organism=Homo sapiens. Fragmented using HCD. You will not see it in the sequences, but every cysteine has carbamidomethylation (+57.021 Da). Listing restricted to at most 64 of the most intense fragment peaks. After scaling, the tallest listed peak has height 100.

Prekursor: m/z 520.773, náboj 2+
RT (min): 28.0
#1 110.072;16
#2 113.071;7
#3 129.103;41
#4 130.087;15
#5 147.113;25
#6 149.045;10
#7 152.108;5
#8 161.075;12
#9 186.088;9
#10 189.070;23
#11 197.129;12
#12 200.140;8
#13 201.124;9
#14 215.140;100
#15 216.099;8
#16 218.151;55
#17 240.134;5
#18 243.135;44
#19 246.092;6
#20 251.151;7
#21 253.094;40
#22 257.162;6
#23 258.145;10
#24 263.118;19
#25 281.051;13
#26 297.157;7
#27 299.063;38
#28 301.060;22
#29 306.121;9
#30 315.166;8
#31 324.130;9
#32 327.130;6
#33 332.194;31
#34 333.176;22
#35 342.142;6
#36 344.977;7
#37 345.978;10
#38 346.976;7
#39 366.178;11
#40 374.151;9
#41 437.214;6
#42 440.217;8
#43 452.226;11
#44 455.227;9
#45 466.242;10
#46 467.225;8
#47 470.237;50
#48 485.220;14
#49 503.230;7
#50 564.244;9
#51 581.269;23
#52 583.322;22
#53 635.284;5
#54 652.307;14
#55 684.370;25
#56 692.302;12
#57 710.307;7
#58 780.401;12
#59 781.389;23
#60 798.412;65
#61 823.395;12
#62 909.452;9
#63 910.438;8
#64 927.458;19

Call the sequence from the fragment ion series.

Neutral precursor mass: 1039.531 Da, from m/z 520.773 at charge 2+.

y series from the C-terminal end, starting value H2O + H+ (19.018):
y1 147.113: +128.095 = K
y2 218.151: +71.038 = A
y3 333.176: +115.025 = D
y4 470.237: +137.061 = H
y5 583.322: +113.085 = L/I
y6 684.370: +101.048 = T
y7 798.412: +114.042 = N
y8 927.458: +129.046 = E
MH+ - last y ion: 113.08 = L/I

b ions read from the N-terminal end; the starting point is a proton (1.007):
b2 243.135: +242.128 = a gap that fits E + L/I, or K + N (order open)
b(n) 823.395: +580.260 = a gap that this step does not resolve
The last b ion falls 199.13 short of MH+ minus water, which corresponds to a gap that fits A + K (order open)

For the matched peptide, LENTLHDAK, the calculated mass is 1039.530 Da. Caveat: nothing in these steps tells L from I.

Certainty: 99%
Assigned peaks: 215.14 a2, 798.41 y7, 218.15 y2, 470.24 y4, 243.14 b2, 129.10 y1-H2O, 253.09 internal-HD, 684.37 y6, 147.11 y1, 781.39 y7-NH3, 333.18 y3, 583.32 y5, 927.46 y8, 110.07 imm H, 130.09 y1-NH3, 780.40 y7-H2O, 823.40 b7, 452.23 y4-H2O, 366.18 internal-LHD, 466.24 internal-NTLH, 201.12 y2-NH3, 909.45 y8-H2O, 455.23 y8-H2O^2, 324.13 internal-HDA, 200.14 y2-H2O, 216.10 internal-NT, 315.17 y3-H2O, 467.23 internal-TLHD, 440.22 b4-H2O, 251.15 internal-LH, 437.21 internal-LHDA